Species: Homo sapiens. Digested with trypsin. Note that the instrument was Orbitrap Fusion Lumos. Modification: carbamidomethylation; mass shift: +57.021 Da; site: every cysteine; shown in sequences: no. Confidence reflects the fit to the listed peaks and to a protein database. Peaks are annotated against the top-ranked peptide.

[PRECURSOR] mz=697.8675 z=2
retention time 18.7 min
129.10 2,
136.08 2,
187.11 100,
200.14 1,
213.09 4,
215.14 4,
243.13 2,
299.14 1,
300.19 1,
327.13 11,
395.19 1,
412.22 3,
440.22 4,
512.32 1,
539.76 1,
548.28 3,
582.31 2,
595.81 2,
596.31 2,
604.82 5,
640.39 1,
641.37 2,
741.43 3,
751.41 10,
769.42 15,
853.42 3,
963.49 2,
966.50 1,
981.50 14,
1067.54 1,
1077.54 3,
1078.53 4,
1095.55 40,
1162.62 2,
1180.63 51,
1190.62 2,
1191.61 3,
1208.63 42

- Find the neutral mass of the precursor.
  1393.720 Da, obtained as 2 × (m/z − 1.00728).

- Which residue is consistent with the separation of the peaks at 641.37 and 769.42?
  A gap of 128.05 fits glutamine (Q), residue mass 128.06.

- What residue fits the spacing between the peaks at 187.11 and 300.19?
  Peak-to-peak difference 113.08; matches leucine or isoleucine (L/I), residue mass 113.08.

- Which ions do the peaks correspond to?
  * 187.11 = y2 +PA
* 300.19 = y3 +I
* 243.13 = b2 +EI
* 512.32 = b4 +LR
* 641.37 = b5 +E
* 769.42 = b6 +Q
* 981.50 = b8 +PD
* 1095.55 = b9 +N
* 548.28 = b9++
* 1208.63 = b10 +I
* 604.82 = b10++
* 751.41 = b6-H2O
* 963.49 = b8-H2O
* 1077.54 = b9-H2O
* 1078.53 = b9-NH3
* 539.76 = b9-NH3++
* 1190.62 = b10-H2O
* 1191.61 = b10-NH3
* 595.81 = b10-H2O++
* 596.31 = b10-NH3++
* 215.14 = a2
* 741.43 = a6
* 1180.63 = a10
* 213.09 = internal PD
* 327.13 = internal PDN
* 440.22 = internal PDNI

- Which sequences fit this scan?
  EILREQPDNIPA (very high)

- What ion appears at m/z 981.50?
  The signal at m/z 981.50 corresponds to b8, namely the first 8 residues (EILREQPD), charge 1+.